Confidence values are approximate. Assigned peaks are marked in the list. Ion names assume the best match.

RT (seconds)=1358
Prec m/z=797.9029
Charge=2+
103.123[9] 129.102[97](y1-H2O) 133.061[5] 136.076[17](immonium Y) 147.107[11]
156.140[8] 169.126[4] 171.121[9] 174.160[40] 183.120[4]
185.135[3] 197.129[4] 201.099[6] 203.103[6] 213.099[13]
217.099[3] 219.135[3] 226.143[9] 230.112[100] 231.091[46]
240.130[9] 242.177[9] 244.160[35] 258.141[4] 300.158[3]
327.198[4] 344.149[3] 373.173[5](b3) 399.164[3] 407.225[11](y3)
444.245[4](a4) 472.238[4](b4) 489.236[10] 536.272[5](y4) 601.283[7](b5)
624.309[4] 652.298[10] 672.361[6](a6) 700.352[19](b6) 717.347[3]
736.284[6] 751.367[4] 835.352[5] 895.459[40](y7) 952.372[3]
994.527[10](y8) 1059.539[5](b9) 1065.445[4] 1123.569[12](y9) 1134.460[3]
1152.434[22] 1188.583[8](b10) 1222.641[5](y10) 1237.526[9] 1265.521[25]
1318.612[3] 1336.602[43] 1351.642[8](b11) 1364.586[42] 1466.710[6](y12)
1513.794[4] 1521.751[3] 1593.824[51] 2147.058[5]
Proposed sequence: KEDVEVPVYEYPK - firm, 99%
Mods: none | Molecular formula: C74H111N15O24 | Calculated mass: 1593.7926 Da | Precursor error: -0.9 ppm | Cleavages seen: 8 of 12 | Measured neutral mass: 1593.791 Da

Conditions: Proteins were cut into peptides with trypsin.